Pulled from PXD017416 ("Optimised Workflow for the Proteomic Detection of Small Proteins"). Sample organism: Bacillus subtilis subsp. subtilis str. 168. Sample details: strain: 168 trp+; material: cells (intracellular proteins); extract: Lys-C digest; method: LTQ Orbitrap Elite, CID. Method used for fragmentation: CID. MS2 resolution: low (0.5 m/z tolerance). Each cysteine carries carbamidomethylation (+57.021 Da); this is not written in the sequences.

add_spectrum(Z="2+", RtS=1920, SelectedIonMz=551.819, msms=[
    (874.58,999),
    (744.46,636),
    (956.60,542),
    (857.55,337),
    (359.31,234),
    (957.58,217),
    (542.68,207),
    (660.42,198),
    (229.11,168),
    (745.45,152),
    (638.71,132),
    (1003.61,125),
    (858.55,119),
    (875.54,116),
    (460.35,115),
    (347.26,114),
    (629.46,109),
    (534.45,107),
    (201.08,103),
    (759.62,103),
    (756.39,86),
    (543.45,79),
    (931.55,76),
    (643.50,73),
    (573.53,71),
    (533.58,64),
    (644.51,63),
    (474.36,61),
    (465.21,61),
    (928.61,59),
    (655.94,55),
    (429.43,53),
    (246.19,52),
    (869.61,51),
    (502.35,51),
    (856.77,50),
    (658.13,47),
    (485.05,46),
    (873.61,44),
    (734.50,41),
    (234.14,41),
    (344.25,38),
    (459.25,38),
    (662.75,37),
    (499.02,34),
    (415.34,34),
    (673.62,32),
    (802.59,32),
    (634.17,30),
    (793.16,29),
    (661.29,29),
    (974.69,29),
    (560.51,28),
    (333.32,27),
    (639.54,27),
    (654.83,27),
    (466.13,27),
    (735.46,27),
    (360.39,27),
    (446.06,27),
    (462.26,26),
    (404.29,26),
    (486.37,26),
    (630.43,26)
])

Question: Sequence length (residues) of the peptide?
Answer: 9 amino acid residues.

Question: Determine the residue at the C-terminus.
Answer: Lysine, written K.

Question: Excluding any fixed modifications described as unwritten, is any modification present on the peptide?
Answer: No, none.

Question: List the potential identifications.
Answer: VLRMEDLVK
Match probability: 99%

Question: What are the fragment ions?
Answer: y(2)+ at 246.19, y(3)+ at 359.31, y(3)+ isotope at 360.39, y(4)+ at 474.36, y(8)++ at 502.35, p-H2O++ at 542.68, b(5)+ at 629.46, b(5)+ isotope at 630.43, y(6)+ at 734.50, b(6)+ at 744.46, b(6)+ isotope at 745.45, b(7)+ at 857.55, b(7)+ isotope at 858.55, y(7)-NH3+ at 873.61, a(8)+ at 928.61, b(8)+ at 956.60, b(8)+ isotope at 957.58, y(8)+ at 1003.61